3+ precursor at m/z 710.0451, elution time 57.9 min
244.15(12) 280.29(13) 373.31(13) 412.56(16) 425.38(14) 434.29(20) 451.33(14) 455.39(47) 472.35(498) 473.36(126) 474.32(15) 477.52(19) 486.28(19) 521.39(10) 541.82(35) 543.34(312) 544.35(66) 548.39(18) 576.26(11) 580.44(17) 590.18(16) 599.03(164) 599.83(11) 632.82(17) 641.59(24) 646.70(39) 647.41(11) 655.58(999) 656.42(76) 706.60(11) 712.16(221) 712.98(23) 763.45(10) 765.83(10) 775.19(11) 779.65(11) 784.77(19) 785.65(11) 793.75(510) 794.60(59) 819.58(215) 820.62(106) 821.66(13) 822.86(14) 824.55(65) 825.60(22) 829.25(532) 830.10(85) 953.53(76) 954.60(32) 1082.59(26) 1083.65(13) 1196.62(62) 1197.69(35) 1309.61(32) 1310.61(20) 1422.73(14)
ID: [iTRAQ8plex]-ENYLEENLLYAPSLR
Probability: 99%
Other candidates: none
Formula: C89[13C]7H150N23[15N]O30
Share of listed intensity explained: 86%
Bond coverage: 8 of 14
From protein: ATP-dependent RNA helicase DHX30 (Dhx30, Q5BJS0)
Residues: 959-973
Order not shown by the fragments: E1-L4, P12-R15
Fragment annotation:
y4-NH3 455.39
y4 472.35
y4 isotope 473.36
b6++ 541.82
y5 543.34
y5 isotope 544.35
b7++ 599.03
b8++ 655.58
b9++ 712.16
b10++ 793.75
y7 819.58
y7 isotope 820.62
b4 824.55
b4 isotope 825.60
b11++ 829.25
b5 953.53
b5 isotope 954.60
b6 1082.59
b6 isotope 1083.65
b7 1196.62
b7 isotope 1197.69
b8 1309.61
b8 isotope 1310.61

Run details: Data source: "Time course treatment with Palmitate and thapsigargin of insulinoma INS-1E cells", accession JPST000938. Sample: Rattus rattus. Enzyme used for proteolysis: trypsin. Spectra from LTQ Orbitrap Velos, fragmentation method CID. MS2 resolution: low (0.5 m/z tolerance).